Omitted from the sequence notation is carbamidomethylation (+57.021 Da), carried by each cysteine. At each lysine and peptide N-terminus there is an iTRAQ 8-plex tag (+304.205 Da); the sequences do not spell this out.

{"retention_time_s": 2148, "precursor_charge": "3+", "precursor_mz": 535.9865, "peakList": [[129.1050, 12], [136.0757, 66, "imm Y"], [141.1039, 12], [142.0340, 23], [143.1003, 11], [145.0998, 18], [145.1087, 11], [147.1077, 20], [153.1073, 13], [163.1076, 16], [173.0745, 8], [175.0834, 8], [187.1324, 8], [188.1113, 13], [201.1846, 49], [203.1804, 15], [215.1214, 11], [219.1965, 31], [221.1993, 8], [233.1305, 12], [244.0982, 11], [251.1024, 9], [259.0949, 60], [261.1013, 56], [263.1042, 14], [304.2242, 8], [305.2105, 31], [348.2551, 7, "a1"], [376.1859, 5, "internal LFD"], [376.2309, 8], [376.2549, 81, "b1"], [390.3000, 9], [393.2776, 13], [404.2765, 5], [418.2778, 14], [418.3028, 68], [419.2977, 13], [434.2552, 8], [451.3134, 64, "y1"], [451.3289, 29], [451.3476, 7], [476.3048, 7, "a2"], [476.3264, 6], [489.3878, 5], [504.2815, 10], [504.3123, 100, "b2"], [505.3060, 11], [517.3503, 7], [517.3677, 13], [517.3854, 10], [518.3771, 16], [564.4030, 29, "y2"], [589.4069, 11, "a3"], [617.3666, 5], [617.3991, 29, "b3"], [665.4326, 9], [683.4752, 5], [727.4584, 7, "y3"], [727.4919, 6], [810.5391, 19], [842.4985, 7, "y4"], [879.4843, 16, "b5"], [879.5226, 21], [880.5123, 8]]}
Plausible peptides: {"AQLFDYLK": 0.99}
Modified residues: only the fixed ones
Elemental formula: C62[13C]14H120N16[15N]2O19
Theoretical neutral mass: 1604.9388 Da
Precursor error: -0.7 ppm
Intensity explained: 35%
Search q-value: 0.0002
Measured neutral mass: 1604.938 Da
Order not fixed by the main ion series: none

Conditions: Species sampled: Arachis hypogaea. Conditions of this sample: run type: fraction series; material: shell; extract: high-pH reversed-phase peptide fraction; itraq channels: mixed treatment conditions. Digestion of the proteins employed trypsin. The peptides were measured on TripleTOF 5600.